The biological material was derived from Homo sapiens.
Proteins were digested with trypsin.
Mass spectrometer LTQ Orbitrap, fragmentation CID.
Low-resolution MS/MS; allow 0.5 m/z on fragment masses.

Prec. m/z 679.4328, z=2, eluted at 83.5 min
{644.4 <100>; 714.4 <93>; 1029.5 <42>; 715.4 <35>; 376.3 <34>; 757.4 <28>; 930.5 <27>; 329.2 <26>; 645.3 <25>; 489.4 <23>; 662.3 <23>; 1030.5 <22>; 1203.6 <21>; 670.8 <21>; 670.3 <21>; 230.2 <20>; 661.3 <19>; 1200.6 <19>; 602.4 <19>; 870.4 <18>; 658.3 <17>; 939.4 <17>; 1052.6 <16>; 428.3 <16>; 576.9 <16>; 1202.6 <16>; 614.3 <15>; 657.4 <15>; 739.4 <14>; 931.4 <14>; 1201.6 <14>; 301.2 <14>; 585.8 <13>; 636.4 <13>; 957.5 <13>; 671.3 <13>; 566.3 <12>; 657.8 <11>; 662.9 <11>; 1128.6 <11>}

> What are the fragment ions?
714.4 y6
930.5 y8
1029.5 y9
329.2 b1
428.3 b2
644.4 b4
757.4 b5
870.4 b6
957.5 b7
739.4 b5-H2O
939.4 b7-H2O
1052.6 b8-H2O
301.2 a1 or y5++
670.3 parent-H2O++
645.3 b4 isotope
715.4 y6 isotope
931.4 y8 isotope
1030.5 y9 isotope

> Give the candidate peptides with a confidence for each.
[TMT6plex]-VVTDLISLIR
ID confidence: 99%
Also possible: none close

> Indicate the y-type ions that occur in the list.
y6, y8 and y9.

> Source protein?
Coilin (COIL, P38432), residues 37 to 46.